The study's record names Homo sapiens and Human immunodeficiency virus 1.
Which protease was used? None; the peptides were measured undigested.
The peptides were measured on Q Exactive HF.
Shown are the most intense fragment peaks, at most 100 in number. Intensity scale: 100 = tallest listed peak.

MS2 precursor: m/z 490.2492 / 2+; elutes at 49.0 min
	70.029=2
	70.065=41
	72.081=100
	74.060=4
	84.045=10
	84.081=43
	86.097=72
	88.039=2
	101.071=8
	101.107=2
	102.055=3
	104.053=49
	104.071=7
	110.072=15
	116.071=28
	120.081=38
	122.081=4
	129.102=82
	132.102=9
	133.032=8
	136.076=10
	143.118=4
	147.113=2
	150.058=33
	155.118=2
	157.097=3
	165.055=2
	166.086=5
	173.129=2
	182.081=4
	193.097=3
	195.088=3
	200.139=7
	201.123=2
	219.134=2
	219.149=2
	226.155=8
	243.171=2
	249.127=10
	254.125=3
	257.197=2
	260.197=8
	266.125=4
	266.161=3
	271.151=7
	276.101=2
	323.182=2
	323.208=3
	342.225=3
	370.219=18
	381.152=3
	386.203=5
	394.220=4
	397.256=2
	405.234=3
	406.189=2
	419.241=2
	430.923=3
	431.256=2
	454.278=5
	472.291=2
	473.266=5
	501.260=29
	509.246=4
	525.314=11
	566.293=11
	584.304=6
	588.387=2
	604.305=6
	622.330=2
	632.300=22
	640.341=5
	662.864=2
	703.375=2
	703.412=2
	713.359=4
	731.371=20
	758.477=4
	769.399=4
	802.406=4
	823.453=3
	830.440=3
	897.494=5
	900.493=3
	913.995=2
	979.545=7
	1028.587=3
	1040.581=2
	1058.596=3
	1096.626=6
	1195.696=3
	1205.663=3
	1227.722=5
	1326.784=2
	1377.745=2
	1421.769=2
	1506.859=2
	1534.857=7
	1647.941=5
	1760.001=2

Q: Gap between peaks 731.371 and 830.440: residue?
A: The separation is 99.069, consistent with valine (V) at residue mass 99.068.

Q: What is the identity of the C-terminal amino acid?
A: It is methionine (M).

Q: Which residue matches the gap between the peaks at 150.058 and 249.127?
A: The gap comes to 99.069. The residue that fits is valine (V), residue mass 99.068.

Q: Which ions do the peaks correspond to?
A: immonium P = 70.065; immonium V = 72.081; immonium T = 74.060; immonium K-NH3 = 84.081; immonium D = 88.039; a1 = 101.107; immonium M = 104.053; immonium F = 120.081; y1 = 150.058; b2 = 200.139; y2 = 249.127; b4 = 386.203; b6-H2O = 566.293; b6 = 584.304; a7 = 703.375; b7-H2O = 713.359; b7 = 731.371; b8 = 830.440

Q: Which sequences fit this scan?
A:
1) KAADPTFVM (near certain, 99%)
Probably co-isolated: NRVMMVAKKFLDAGHKL (4+, m/z 490.28): y1 = 132.102; y2 = 260.197; b2 = 271.151; b3 = 370.219; y3 = 397.256; y4 = 454.278; b4 = 501.260; y5 = 525.314; b5 = 632.300; y6 = 640.341; b7 = 802.406; y8 = 900.493; y9 = 1028.587; b9 = 1058.596; b10 = 1205.663; y11 = 1227.722; y12 = 1326.784